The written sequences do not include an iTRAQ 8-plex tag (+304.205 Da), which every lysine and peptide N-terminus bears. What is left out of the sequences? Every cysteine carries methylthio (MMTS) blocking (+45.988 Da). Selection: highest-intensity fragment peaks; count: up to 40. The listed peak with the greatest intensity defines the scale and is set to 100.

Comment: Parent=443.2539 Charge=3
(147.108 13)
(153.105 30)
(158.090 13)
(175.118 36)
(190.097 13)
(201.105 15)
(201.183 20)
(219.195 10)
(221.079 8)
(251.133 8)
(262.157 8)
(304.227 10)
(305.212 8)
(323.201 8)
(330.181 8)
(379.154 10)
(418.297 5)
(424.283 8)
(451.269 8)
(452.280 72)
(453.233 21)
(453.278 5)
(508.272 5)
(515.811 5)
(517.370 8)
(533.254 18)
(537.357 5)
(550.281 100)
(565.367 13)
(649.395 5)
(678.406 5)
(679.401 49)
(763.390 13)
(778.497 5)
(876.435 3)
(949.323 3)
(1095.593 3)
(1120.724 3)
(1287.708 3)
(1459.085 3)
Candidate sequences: {"FLNVPMFR": "secure"}
Monoisotopic mass: 1326.7425 Da | Precursor error: -2.0 ppm | Matched intensity: 60% | Protein: Exportin-1 (XPO1, O14980) | Organism: Homo sapiens | Neutral mass: 1326.740 Da | Residues whose order the peaks leave open: M6-F7
Fragment matches: 158.090: y1-NH3+ | 175.118: y1+ | 305.212: intact tag | 424.283: a1+ | 452.280: b1+ | 453.233: y3+ | 533.254: y4-NH3+ | 550.281: y4+ | 565.367: b2+ | 679.401: b3+ | 763.390: y6+

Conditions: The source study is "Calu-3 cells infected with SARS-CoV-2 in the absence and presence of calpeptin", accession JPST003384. The sample analysed here came from Homo sapiens. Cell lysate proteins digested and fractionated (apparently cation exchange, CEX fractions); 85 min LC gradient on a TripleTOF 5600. Proteolysis was carried out with trypsin. Tandem mass spectra were obtained on TripleTOF 5600.